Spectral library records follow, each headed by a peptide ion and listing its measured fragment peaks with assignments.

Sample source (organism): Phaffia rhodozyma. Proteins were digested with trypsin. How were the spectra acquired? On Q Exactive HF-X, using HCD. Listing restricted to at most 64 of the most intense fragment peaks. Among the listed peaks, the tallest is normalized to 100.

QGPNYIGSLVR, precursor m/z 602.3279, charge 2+
110.071 8
120.081 13
129.102 14
130.086 5
136.076 11 imm. Y
141.066 4
141.102 5
143.118 4 int IG-CO
147.113 5
155.081 5 int GP
158.092 4 a2
168.077 16 b2-H2O
171.112 5 int IG
175.119 28 y1
186.087 11 b2
189.087 12
212.103 19 int PN
217.161 9
240.134 5
251.150 6
256.927 4
261.159 5
278.117 5
294.864 5
300.170 6
325.187 4
330.144 6
335.134 18
341.970 4
342.051 4
352.161 11
375.166 7 int PNY
380.156 19 b4-NH3
401.207 4
401.537 6
443.228 8
474.304 7 y4
498.197 10
509.787 13 y9^2+
515.223 6
531.325 82 y5
543.219 29 b5-NH3
548.280 9
577.462 5
578.034 5
578.211 4
584.810 6
593.322 100 prec-H2O^2+
611.281 11
644.408 57 y6
713.324 4 b7-NH3
713.562 4
714.115 4
775.392 6
807.471 31 y7
901.987 5
903.103 4
904.213 5
921.518 10 y8
1018.568 22 y9
1075.583 6 y10
1178.911 4
1180.057 4
1181.725 4
Reliability: 0.99

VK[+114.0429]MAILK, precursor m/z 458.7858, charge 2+
110.072 8
115.050 7
120.081 15
129.102 68 y1-H2O
130.086 50 y1-NH3
141.102 9
147.113 81 y1
167.056 5
175.119 40
185.165 46
199.180 8
200.139 15
203.085 10
210.124 7
213.160 22
214.118 18
225.042 8
228.134 11
239.095 6
242.186 10 y2-H2O
243.145 11
253.129 14
255.145 10
260.197 59 y2
271.140 61
272.171 6
288.155 10
299.061 6
316.168 30 int MAI
338.182 7
342.213 12 b2
352.230 5
365.218 7
372.165 7
373.280 13 y3
380.741 19
401.765 14
408.744 6
409.251 13 y6^2+
429.252 7 int MAIL
430.275 49
444.317 19 y4
445.223 7 int K[+114.0429]MA
449.274 10
449.768 18
473.217 6
473.254 5 b3
486.254 5
544.291 20 b4
558.309 23 int K[+114.0429]MAI
575.358 100 y5
586.300 11
589.308 13
590.312 21
600.353 7
657.375 30 b5
671.391 12
702.392 13
703.395 37
760.475 14
770.461 7 b6
802.520 9
816.480 12
817.495 46 y6
Reliability: 0.99

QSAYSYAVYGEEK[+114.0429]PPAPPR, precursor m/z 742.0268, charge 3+
110.071 4
120.081 6
126.055 5
129.102 14
131.082 4 int SA-CO
136.076 39 imm. Y
159.076 5 int SA
171.076 7
175.119 10 y1
188.103 5 a2
195.112 3 int PP
198.087 4 b2-H2O
199.180 3
216.098 9 b2
217.464 6
232.140 7
251.102 5 int YS
254.150 3
269.124 4 b3-H2O
276.169 4
287.135 4 b3
299.061 6
317.145 6
317.687 26 y6^2+
322.139 10 int SAY
350.135 4 int YGE
359.027 4
369.224 22 y3
372.188 4 int EK[+114.0429]
405.176 4
433.171 4 b4-NH3
502.193 4
507.262 8
507.762 9
520.201 5 b5-NH3
537.314 17 y5
555.787 25
558.250 5 int GEEK[+114.0429]
604.314 86
604.814 100
629.809 4
634.366 78 y6
677.839 6 y11^2+
678.339 7 y11^2+ isotope
721.311 10
753.319 9 b7-H2O
754.308 7 b7-NH3
806.413 7
820.381 4
852.385 7 b8-H2O
876.500 9 y7
877.449 6
934.514 3
1005.548 4 y8
1013.518 7
1021.550 3
1040.505 3
1110.561 7
1111.566 12
1134.584 5 y9
1191.615 16 y10
1207.620 9
1251.634 4
1354.672 10 y11
Reliability: 0.99